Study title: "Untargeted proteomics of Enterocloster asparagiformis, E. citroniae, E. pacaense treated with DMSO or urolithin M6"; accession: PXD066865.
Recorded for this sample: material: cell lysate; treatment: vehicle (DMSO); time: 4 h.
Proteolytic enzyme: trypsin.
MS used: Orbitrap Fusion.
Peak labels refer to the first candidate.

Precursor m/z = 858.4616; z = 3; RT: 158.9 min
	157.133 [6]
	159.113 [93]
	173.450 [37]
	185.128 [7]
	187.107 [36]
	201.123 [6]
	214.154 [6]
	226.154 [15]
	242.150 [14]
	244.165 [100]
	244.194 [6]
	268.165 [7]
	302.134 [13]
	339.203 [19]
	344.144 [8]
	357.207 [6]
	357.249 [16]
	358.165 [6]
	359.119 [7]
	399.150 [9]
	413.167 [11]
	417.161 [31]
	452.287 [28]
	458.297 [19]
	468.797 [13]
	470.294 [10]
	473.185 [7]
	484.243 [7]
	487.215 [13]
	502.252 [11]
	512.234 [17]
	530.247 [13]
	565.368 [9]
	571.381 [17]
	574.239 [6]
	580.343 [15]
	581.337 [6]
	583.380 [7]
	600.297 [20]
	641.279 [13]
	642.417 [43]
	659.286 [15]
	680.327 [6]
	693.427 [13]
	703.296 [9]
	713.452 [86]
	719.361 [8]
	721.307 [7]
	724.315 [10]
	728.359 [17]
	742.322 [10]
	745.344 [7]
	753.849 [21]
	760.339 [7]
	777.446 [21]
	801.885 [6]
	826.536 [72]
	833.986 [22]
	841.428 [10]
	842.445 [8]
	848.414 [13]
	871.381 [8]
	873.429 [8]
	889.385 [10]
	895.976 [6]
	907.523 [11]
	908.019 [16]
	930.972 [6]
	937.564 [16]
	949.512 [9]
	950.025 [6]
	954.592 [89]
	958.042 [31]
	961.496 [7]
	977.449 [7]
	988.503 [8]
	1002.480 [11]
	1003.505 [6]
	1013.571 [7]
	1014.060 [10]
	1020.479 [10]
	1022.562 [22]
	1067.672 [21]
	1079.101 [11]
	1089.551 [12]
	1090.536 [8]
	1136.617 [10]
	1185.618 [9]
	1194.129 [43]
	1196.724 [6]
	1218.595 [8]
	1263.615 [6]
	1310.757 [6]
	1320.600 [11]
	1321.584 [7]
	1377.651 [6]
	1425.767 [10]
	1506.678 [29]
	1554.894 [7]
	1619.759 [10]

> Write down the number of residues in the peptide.
Its length is 23 residues.

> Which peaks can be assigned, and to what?
244.165: y2, 357.249: y3, 458.297: y4, 571.381: y5, 642.417: y6, 713.452: y7, 826.536: y8, 954.592: y9, 1067.672: y10, 1196.724: y11, 1310.757: y12, 1425.767: y13, 777.446: y14++, 833.986: y15++, 907.523: y16++, 958.042: y17++, 1022.562: y18++, 1079.101: y19++, 1136.617: y20++, 1194.129: y21++, 187.107: b2, 302.134: b3, 417.161: b4, 530.247: b5, 659.286: b6, 760.339: b7, 1020.479: b9, 1263.615: b11, 1377.651: b12, 1506.678: b13, 753.849: b13++, 1619.759: b14, 930.972: b16++, 226.154: y2-H2O, 937.564: y9-NH3, 468.797: y9-H2O++, 1013.571: y18-H2O++, 1014.060: y18-NH3++, 1185.618: y21-NH3++, 399.150: b4-H2O, 512.234: b5-H2O, 641.279: b6-H2O, 742.322: b7-H2O, 889.385: b8-H2O, 1002.480: b9-H2O, 680.327: b12-H2O++, 745.344: b13-NH3++, 801.885: b14-NH3++, 159.113: a2, 502.252: a5, 157.133: internal IA-CO, 185.128: internal IA, 214.154: internal IQ-CO, 242.150: internal IQ, 344.144: internal DDL, 359.119: internal DNE, 473.185: internal DDLE, 487.215: internal KDNE, 908.019: y16++ iso1

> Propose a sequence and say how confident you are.
SVDDLETFIKDNEIQIAALTIPK, 0.99

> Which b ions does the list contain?
b2, b3, b4, b5, b6, b7, b9, b11, b12, b13, b14 and b16.

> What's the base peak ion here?
Identity of m/z 244.165: y2 - the last 2 residues (PK), charge 1+.

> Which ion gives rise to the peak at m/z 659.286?
The signal at m/z 659.286 corresponds to b6, namely the first 6 residues (SVDDLE), charge 1+.